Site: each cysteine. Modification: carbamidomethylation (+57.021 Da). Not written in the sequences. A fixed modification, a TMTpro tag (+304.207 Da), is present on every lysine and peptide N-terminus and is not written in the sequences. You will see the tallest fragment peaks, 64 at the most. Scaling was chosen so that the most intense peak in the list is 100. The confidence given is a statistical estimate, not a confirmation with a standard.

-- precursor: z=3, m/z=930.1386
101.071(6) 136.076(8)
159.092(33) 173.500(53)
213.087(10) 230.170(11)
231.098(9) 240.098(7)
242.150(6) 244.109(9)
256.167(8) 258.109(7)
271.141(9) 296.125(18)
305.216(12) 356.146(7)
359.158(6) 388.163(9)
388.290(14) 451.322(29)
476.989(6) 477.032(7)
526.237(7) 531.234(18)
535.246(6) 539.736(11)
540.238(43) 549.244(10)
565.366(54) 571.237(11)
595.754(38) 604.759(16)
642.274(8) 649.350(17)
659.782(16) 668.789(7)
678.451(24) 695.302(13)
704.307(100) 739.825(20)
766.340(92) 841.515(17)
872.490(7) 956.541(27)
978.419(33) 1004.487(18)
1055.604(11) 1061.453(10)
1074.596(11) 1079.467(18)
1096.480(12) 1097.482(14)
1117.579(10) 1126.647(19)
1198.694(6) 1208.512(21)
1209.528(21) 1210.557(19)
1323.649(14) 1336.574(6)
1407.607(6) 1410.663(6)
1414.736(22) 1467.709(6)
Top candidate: ACDDPDTEQAALAAVDYINK
Assignment confidence: confident, 99%
Mods: only the fixed ones
Monoisotopic mass: 2787.3882 Da
Bonds covered: 13 of 19
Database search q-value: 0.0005
Source protein: Alpha-2-HS-glycoprotein (AHSG, P12763)
Position in protein: 31-50
Organism: Bos taurus
Observed mass: 2787.394 Da
Termini: one end was not made by the enzyme
Residues the ladder does not order: A1-D4, P5-D6, A11-A13
What each peak is:
imm Q 101.071
imm Y 136.076
AAV internal 242.150
AAL internal 256.167
QAA internal 271.141
cleaved tag 305.216
TEQ internal 359.158
y(1) 451.322
y(2) 565.366
PDTEQ internal 571.237
PDTEQA internal 642.274
y(3) 678.451
b(4) 766.340
y(4) 841.515
y(5) 956.541
b(6) 978.419
y(6) 1055.604
b(7)-H2O 1061.453
b(7) 1079.467
y(7) 1126.647
b(8) 1208.512
b(9) 1336.574
b(10) 1407.607

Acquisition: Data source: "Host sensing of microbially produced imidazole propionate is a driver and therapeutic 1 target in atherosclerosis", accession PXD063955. Biological source: Mus musculus. Peptides were generated by digestion with trypsin. Data were collected with HCD fragmentation on Orbitrap Fusion.